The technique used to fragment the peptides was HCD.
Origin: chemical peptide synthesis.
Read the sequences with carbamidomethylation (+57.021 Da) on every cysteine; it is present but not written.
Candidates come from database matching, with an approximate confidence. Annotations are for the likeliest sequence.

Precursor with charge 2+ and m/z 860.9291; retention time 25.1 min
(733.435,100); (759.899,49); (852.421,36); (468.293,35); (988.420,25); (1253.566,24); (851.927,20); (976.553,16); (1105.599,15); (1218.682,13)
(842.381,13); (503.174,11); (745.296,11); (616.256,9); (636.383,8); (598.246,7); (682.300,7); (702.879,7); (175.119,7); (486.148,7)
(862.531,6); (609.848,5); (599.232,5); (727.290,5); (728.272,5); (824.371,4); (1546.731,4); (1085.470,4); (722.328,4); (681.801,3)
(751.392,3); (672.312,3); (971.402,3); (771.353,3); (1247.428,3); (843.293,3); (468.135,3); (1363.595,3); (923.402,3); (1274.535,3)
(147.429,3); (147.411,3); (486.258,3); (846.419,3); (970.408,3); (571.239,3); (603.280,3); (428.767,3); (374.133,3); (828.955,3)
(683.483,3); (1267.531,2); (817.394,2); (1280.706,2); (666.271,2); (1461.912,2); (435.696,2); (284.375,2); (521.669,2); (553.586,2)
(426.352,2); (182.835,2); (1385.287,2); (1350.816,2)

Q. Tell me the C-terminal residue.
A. Arginine [R].

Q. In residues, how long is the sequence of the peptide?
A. It contains 16 residues.

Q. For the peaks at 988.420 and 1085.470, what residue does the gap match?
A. Difference 97.050, in line with proline (P) (residue mass 97.053).

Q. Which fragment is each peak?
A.
* 175.119 = y1+
* 374.133 = b4+
* 468.293 = y4+
* 486.148 = b5-NH3+
* 486.258 = int. LEDK
* 503.174 = b5+
* 598.246 = b6-H2O+
* 599.232 = b6-NH3+
* 609.848 = y11++
* 616.256 = b6+
* 636.383 = y6+
* 702.879 = y13++
* 727.290 = b7-H2O+
* 728.272 = b7-NH3+
* 733.435 = y7+
* 745.296 = b7+
* 751.392 = y14-NH3++
* 759.899 = y14++
* 843.293 = b8-NH3+
* 851.927 = precursor-H2O++
* 852.421 = precursor-NH3++
* 970.408 = b9-H2O+
* 971.402 = b9-NH3+
* 976.553 = y9+
* 988.420 = b9+
* 1085.470 = b10+
* 1105.599 = y10+
* 1218.682 = y11+
* 1253.566 = b12+
* 1546.731 = b15+

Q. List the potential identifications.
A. {"SDNGELEDKPPAPPVR": 0.98}

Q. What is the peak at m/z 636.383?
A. Ion y6+ is the peak at m/z 636.383: the last 6 residues (PAPPVR), charge 1+.

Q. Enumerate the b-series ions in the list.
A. b4, b5, b6, b7, b9, b10, b12 and b15.

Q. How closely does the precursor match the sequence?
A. Theoretical m/z 860.9287; mass error +0.5 ppm.

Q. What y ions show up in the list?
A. y1, y4, y6, y7, y9, y10, y11, y13 and y14.